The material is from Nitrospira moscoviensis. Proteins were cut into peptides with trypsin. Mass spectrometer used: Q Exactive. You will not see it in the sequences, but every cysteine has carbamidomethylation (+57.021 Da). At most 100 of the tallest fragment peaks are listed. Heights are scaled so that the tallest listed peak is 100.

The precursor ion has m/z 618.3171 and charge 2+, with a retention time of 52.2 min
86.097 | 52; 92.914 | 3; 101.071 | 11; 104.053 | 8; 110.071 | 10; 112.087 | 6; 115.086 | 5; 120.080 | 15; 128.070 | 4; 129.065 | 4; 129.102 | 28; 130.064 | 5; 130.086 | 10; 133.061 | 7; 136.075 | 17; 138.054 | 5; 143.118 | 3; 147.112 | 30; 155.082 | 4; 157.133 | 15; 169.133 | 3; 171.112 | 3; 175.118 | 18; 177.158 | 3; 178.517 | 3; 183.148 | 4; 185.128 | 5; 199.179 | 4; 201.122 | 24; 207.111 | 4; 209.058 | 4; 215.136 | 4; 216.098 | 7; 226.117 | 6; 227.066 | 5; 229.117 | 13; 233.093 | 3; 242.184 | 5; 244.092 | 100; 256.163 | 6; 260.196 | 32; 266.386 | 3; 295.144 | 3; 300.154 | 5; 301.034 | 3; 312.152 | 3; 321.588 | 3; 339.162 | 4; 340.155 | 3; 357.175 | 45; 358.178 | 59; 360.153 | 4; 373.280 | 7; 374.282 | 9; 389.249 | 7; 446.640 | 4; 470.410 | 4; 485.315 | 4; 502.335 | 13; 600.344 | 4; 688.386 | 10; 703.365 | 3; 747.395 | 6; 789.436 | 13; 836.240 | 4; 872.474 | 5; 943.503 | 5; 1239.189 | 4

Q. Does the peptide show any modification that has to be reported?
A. Yes, modified as follows: oxidation on M4.

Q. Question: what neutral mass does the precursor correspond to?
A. 1234.620 Da, from (m/z − 1.00728) × 2.

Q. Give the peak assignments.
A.
y1: 175.118
y3: 389.249
y4: 502.335
y6: 688.386
y7: 789.436
b2: 229.117
b3: 300.154
y8-64: 872.474
a2: 201.122
imm L/I: 86.097
imm M: 104.053
imm R-17: 112.087

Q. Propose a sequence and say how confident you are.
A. {"DLAM(ox)TGEITLR": "99%"}

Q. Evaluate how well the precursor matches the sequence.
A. Calculation gives m/z 618.3186, hence an error of -2.5 ppm.

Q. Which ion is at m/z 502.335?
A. Peak at m/z 502.335, assigned y4: the last 4 residues (ITLR), charge 1+.

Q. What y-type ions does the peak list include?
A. y1, y3, y4, y6 and y7.